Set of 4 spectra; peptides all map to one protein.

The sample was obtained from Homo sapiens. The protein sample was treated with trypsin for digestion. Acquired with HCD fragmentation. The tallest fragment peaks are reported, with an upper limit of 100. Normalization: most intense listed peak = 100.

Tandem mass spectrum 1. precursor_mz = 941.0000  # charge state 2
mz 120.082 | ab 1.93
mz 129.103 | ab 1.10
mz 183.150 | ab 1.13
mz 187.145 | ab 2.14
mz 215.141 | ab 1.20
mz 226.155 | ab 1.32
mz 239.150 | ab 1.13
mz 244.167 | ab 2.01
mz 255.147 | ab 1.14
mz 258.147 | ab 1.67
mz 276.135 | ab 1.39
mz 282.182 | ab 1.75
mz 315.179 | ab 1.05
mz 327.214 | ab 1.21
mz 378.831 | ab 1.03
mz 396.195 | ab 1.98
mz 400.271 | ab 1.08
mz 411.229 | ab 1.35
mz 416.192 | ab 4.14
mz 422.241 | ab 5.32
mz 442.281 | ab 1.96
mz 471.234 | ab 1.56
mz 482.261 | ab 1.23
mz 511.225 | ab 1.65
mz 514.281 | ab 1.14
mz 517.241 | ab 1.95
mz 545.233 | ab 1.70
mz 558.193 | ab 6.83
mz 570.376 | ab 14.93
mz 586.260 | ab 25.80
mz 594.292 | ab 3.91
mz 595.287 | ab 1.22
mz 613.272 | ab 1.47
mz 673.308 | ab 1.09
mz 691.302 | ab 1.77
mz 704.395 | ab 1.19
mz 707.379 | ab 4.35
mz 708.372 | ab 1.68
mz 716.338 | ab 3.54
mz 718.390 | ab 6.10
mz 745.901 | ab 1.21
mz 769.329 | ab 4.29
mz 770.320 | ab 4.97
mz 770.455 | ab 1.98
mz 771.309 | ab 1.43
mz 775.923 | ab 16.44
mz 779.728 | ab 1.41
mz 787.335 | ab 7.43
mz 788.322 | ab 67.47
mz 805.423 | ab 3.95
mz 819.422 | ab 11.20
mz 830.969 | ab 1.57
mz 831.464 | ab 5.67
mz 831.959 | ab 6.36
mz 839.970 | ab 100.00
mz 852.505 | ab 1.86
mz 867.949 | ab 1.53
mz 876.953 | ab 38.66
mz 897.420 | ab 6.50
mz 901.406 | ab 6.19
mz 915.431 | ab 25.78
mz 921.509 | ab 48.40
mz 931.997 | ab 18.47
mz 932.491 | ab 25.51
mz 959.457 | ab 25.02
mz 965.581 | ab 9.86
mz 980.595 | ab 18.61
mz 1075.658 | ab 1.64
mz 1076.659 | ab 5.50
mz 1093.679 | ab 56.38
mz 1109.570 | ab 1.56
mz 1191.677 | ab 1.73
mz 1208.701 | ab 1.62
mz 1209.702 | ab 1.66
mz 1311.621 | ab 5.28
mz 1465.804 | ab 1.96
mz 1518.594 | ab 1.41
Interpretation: SN(deam)GREQDLPLAEAVRPK
Assignment confidence: firm, 99%
Explained peaks: 129.103 y1-H2O, 226.155 y2-H2O, 244.167 y2, 282.182 internal PLA, 327.214 internal AVR, 400.271 y3, 411.229 internal PLAE, 416.192 b4, 471.234 internal GREQ, 482.261 internal PLAEA, 517.241 a5, 545.233 b5, 570.376 y5, 770.455 y7, 788.322 b7, 819.422 b15²⁺, 830.969 y15-H2O²⁺, 831.464 y15-NH3²⁺, 831.959 y15-NH3²⁺ 13C, 839.970 y15²⁺, 867.949 b16²⁺, 901.406 b8, 931.997 precursor-H2O²⁺, 932.491 precursor-NH3²⁺, 980.595 y9, 1075.658 y10-H2O, 1076.659 y10-NH3, 1093.679 y10, 1191.677 y11-NH3, 1208.701 y11, 1209.702 y11 13C, 1311.621 b12, 1465.804 y13

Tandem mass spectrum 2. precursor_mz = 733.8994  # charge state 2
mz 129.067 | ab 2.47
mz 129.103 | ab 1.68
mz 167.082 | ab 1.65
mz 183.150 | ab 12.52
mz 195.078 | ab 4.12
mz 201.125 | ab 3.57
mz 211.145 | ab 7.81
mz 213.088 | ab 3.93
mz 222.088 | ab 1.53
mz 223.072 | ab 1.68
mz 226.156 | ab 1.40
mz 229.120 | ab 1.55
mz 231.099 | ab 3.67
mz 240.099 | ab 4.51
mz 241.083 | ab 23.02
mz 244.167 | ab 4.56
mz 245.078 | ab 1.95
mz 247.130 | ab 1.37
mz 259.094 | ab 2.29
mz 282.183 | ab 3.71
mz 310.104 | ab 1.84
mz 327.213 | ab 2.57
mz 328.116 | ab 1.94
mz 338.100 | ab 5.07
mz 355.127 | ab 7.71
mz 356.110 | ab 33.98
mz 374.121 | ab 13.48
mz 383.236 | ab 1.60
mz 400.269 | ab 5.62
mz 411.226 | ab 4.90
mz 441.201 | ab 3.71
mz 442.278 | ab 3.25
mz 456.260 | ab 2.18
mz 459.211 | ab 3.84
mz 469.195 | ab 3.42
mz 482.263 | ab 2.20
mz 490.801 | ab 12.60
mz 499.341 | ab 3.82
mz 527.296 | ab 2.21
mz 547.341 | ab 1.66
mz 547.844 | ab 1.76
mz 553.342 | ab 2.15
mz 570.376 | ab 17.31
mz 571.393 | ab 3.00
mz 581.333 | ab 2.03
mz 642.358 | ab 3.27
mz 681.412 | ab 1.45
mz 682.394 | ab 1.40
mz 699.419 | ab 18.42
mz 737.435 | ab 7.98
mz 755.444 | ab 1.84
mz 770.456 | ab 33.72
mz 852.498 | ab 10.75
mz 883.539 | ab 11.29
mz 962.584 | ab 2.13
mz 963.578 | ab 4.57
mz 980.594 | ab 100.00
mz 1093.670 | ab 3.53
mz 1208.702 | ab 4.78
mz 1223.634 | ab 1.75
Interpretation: EQ(deam)DLPLAEAVRPK
Assignment confidence: firm, 99%
Explained peaks: 129.103 y1-H2O, 183.150 internal LP-CO, 201.125 internal DL-CO, 211.145 internal LP, 226.156 y2-H2O, 229.120 internal DL, 231.099 a2, 241.083 b2-H2O, 244.167 y2, 245.078 internal Q(deam)D, 259.094 b2, 282.183 internal PLA, 327.213 internal AVR, 356.110 b3-H2O, 374.121 b3, 400.269 y3, 411.226 internal PLAE, 442.278 y8²⁺, 456.260 internal EAVR, 469.195 b4-H2O, 482.263 internal PLAEA, 490.801 y9²⁺, 499.341 y4, 547.341 y10²⁺, 547.844 y10²⁺ 13C, 570.376 y5, 581.333 internal PLAEAV, 681.412 y6-H2O, 682.394 y6-NH3, 699.419 y6, 770.456 y7, 883.539 y8, 962.584 y9-H2O, 980.594 y9, 1093.670 y10, 1208.702 y11, 1223.634 b11

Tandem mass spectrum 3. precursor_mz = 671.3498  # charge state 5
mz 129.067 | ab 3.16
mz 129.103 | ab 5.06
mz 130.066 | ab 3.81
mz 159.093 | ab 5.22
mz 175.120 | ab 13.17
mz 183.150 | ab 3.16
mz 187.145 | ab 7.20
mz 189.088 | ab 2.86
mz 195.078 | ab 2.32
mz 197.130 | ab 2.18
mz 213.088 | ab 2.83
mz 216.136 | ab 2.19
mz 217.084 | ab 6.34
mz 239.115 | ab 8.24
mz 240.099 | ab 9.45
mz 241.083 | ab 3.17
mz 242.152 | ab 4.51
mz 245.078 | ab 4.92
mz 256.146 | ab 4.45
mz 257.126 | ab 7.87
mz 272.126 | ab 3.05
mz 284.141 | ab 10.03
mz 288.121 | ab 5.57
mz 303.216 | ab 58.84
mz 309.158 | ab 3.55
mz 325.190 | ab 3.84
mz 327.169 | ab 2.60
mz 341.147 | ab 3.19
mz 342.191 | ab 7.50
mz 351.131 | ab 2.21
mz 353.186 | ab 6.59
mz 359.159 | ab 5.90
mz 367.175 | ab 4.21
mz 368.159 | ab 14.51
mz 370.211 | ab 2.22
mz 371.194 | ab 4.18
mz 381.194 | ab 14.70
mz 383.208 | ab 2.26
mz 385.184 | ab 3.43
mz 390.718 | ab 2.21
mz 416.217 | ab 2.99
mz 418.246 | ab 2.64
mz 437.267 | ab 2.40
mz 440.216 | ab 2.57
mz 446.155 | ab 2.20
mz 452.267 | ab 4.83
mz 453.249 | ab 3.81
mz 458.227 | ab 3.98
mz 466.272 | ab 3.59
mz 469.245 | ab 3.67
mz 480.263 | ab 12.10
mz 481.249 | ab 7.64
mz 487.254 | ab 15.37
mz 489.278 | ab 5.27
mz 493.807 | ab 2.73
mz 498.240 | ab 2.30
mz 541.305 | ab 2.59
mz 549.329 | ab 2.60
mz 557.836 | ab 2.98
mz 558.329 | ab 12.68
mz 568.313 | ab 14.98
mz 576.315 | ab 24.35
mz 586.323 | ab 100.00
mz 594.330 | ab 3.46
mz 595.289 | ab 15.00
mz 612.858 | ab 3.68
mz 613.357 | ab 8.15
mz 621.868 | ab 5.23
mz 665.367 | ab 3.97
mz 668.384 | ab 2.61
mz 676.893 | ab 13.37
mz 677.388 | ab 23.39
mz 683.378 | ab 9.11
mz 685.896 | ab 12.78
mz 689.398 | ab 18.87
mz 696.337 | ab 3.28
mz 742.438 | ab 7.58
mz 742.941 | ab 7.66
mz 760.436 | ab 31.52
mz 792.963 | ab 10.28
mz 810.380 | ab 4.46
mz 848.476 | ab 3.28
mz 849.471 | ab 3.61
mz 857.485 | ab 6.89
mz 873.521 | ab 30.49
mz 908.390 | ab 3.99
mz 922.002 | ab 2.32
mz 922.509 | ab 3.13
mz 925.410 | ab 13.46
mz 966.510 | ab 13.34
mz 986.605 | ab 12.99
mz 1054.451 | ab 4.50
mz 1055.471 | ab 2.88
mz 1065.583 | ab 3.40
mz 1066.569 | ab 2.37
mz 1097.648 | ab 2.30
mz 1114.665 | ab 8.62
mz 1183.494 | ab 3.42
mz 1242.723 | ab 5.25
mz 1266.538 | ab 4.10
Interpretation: KSEAAVPPWVDTNDEETIQQQILALSADKR
Assignment confidence: firm, 99%
Explained peaks: 159.093 imm. W, 175.120 y1, 189.088 internal SE-CO, 197.130 internal VP, 216.136 b2, 217.084 internal SE, 242.152 internal IQ, 245.078 internal DE, 256.146 internal PW-CO, 257.126 internal QQ, 272.126 internal EAA, 284.141 internal PW, 288.121 internal SEA, 303.216 y2, 327.169 b3-H2O, 342.191 b7²⁺, 359.159 internal SEAA, 370.211 internal IQQ, 371.194 internal EAAV, 381.194 internal PPW, 383.208 internal PWV, 385.184 internal QQQ, 390.718 b8²⁺, 416.217 b4, 418.246 y3, 437.267 y8²⁺, 446.155 internal DTND, 469.245 b5-H2O, 480.263 internal VPPW, 487.254 b5, 489.278 y4, 493.807 y9²⁺, 498.240 internal PWVD, 557.836 y10²⁺, 558.329 a6, 568.313 b6-H2O, 576.315 y5, 586.323 b6, 595.289 internal PPWVD, 612.858 y11-H2O²⁺, 613.357 y11-NH3²⁺, 621.868 y11²⁺, 665.367 b7-H2O, 676.893 y12-H2O²⁺, 677.388 y12-NH3²⁺, 683.378 b7, 685.896 y12²⁺, 689.398 y6, 696.337 internal PPWVDT, 742.438 y13²⁺, 742.941 y13²⁺ 13C, 760.436 y7, 792.963 y14²⁺, 848.476 y15-H2O²⁺, 857.485 y15²⁺, 873.521 y8, 922.002 y16²⁺, 922.509 y16²⁺ 13C, 966.510 b9, 986.605 y9, 1065.583 b10, 1097.648 y10-NH3, 1114.665 y10, 1242.723 y11

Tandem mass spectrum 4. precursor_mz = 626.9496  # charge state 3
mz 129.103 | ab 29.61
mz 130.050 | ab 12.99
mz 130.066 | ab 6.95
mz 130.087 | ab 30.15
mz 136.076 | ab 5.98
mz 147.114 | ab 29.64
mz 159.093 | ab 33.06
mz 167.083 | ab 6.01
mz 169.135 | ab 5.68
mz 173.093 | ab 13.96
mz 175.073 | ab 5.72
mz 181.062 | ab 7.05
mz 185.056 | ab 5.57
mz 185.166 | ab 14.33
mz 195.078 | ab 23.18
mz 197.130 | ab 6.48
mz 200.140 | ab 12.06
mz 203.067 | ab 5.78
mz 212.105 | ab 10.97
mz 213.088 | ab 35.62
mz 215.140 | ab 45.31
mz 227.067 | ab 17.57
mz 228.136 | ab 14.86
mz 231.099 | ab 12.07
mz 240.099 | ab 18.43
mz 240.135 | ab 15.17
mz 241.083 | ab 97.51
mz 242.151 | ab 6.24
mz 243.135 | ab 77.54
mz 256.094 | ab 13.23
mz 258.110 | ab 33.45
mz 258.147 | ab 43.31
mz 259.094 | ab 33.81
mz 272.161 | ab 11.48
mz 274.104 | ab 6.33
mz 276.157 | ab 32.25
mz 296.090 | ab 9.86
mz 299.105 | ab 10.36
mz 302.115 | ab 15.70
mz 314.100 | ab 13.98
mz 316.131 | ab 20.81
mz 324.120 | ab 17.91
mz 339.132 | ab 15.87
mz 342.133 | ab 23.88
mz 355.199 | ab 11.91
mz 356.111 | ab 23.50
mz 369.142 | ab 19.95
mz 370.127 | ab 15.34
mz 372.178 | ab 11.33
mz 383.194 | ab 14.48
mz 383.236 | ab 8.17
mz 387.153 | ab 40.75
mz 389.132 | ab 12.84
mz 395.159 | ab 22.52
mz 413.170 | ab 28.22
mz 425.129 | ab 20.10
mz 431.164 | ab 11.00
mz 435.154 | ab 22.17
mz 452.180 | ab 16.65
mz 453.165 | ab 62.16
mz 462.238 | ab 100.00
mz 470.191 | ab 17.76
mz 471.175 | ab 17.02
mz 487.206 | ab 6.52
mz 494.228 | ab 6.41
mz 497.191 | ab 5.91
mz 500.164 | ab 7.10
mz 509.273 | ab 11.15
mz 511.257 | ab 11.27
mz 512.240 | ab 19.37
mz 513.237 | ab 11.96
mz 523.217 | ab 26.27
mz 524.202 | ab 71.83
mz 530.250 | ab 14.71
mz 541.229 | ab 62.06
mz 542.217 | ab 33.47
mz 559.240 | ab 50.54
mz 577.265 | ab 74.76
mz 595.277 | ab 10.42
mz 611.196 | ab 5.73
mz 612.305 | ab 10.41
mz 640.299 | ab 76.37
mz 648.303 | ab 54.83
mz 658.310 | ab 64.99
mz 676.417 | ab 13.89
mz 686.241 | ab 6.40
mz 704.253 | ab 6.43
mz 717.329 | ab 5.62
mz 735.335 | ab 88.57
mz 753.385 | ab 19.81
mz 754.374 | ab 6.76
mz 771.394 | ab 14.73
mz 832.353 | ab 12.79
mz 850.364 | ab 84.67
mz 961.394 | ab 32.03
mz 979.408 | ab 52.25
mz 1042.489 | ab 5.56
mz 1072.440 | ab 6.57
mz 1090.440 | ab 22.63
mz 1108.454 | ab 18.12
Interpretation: QEETAVLEEDSADWEK
Assignment confidence: firm, 99%
Explained peaks: 129.103 y1-H2O, 130.087 y1-NH3, 147.114 y1, 159.093 imm. W, 173.093 internal TA, 175.073 internal DS-CO, 185.056 internal DS-H2O, 203.067 internal DS, 213.088 internal ET-H2O, 215.140 internal LE-CO, 231.099 internal ET, 240.099 b2-H2O, 241.083 b2-NH3, 243.135 internal LE, 256.094 internal DSA-H2O, 258.110 b2, 258.147 y2-H2O, 259.094 internal EE, 272.161 internal TAV, 274.104 internal DSA, 276.157 y2, 302.115 internal DW, 316.131 internal WE, 369.142 b3-H2O, 370.127 b3-NH3, 372.178 internal LEE, 387.153 b3, 389.132 internal DSAD, 462.238 y3, 470.191 b4-H2O, 471.175 b4-NH3, 487.206 internal LEED, 541.229 b5-H2O, 542.217 b5-NH3, 559.240 b5, 577.265 y4, 640.299 b6-H2O, 648.303 y5, 658.310 b6, 717.329 y6-H2O, 735.335 y6, 753.385 b7-H2O, 754.374 b7-NH3, 771.394 b7, 832.353 y7-H2O, 850.364 y7, 961.394 y8-H2O, 979.408 y8, 1090.440 y9-H2O, 1108.454 y9

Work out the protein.
Synapse-associated protein 1 (SYAP1, Q96A49).

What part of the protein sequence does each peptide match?
KSEAAVPPWVDTNDEETIQQQILALSADKR (119-148), SNGREQDLPLAEAVRPK (231-247), EQDLPLAEAVRPK (235-247), QEETAVLEEDSADWEK (303-318).

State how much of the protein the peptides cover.
Sequence coverage: 63/352 residues, 18%.